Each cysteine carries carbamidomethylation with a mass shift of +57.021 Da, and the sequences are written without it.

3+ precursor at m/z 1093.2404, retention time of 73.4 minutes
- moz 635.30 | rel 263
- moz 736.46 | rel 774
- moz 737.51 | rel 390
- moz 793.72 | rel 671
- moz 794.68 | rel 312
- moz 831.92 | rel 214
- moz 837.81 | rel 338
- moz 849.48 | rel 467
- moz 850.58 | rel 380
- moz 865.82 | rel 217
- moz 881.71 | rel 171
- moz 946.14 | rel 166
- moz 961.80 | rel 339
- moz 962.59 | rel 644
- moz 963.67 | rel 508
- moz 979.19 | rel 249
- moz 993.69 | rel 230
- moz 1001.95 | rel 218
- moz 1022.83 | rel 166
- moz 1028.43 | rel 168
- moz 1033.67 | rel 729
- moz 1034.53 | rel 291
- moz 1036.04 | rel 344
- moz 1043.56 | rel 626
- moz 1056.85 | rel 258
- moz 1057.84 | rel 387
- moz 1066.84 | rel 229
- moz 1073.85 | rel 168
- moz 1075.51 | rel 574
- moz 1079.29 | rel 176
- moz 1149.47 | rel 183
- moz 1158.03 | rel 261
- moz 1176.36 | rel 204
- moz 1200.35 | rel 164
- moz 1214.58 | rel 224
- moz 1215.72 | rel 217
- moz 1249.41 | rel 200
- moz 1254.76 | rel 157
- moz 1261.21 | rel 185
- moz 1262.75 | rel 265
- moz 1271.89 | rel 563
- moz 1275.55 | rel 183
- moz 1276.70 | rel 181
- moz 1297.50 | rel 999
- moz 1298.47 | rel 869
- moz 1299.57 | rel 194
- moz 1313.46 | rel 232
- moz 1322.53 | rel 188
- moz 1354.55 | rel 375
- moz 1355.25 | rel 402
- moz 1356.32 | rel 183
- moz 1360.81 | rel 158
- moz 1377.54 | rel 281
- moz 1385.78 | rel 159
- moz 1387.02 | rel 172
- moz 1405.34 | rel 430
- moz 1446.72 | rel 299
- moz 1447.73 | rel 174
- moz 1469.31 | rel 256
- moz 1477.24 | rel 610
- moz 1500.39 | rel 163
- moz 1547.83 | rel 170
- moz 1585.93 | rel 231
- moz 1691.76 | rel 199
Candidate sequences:
- AQIVNEYKQAEGDTGSPEVQVALLTFNINK via the M+1 peak (very low, 25%)
- AQIVN(deam)EYKQAEGDTGSPEVQVALLTFNINK (very low, 20%)
- AQIVNEYKQ(deam)AEGDTGSPEVQVALLTFNINK (very low, 15%)
- AQIVNEYKQAEGDTGSPEVQ(deam)VALLTFNINK (very low, 15%)
Identified fragments for the first candidate: 635.30 (y5) | 736.46 (y6) | 849.48 (y7) | 962.59 (y8) | 1033.67 (y9) | 1585.93 (y14) | 865.82 (y16++) | 1001.95 (y19++) | 1066.84 (y20++) | 1446.72 (b13) | 1547.83 (b14) | 1691.76 (b16) | 1158.03 (b22++) | 1214.58 (b23++) | 737.51 (y6 isotope) | 1034.53 (y9 isotope) | 1447.73 (b13 isotope)

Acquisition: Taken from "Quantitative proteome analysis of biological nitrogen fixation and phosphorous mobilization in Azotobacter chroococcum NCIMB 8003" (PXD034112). Label-free quantitative proteomics of the free-living diazotroph Azotobacter chroococcum grown under nitrogen-fixing (diazotrophic) and/or phosphorus-mobilizing conditions. Cells were sampled at matched growth and consumption rates to compare proteome changes between conditions. The dataset was later reanalysed to test how statistical methods affect functional enrichment. Cells washed in phosphate buffer, sonicated, proteins precipitated with 2D Clean-Up kit, resuspended in urea buffer; label-free LC-MS/MS on Orbitrap Fusion. Sample details: organism: Azotobacter chroococcum; strain: NCIMB 8003; material: cells. Proteins were digested with trypsin. Data were collected with CID fragmentation on Orbitrap Fusion. Fragment m/z values are accurate only to about 0.5.